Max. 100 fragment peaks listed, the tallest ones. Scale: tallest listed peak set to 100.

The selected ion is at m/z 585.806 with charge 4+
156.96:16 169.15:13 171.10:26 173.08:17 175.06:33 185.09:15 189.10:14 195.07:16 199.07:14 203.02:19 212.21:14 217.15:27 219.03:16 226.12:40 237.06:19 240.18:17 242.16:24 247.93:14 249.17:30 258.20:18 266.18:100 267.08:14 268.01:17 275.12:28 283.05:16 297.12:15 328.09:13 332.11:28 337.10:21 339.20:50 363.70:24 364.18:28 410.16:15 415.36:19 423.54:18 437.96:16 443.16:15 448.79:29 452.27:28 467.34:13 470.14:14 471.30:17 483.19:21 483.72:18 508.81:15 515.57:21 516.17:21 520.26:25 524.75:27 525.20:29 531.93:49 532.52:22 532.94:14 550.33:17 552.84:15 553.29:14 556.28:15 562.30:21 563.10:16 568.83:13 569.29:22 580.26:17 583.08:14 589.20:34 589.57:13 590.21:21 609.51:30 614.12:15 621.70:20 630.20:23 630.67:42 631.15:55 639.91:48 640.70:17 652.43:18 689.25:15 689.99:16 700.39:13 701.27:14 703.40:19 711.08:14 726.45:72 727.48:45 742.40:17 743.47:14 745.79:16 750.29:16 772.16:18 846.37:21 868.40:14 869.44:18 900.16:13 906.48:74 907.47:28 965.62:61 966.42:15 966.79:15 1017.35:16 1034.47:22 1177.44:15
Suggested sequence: KRESESESDETPPAAPQLIKK (prob. 99%)
Chemical formula: C99H166N28O37; Explained intensity: 18%; Backbone bonds with an ion: 10 of 20; Residues the ladder does not order: K1-E5, S6-E7, P16-I19
Assigned peaks: 275.12 [y2], 467.34 [b8^2+], 524.75 [b9^2+], 531.93 [y10^2+], 589.20 [b10^2+], 630.20 [b5], 639.91 [b11^2+], 726.45 [y6], 846.37 [b7], 868.40 [y8], 965.62 [y9], 966.42 [y9 isotope], 1177.44 [b10]

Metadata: In terms of species, the sample is from Homo sapiens. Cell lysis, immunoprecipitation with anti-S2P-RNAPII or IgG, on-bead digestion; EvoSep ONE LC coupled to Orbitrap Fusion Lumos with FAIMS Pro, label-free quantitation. Sample details: strain: U2OS; material: cell lysate immunoprecipitate; treatment: neocarzinostatin; time: 2 h; antibody: control IgG; extract: immunoprecipitation, on-bead digestion. Peptides were generated by digestion with trypsin. Note that the data were acquired on Orbitrap Fusion Lumos with HCD fragmentation. Fragment tolerance: 0.5 m/z.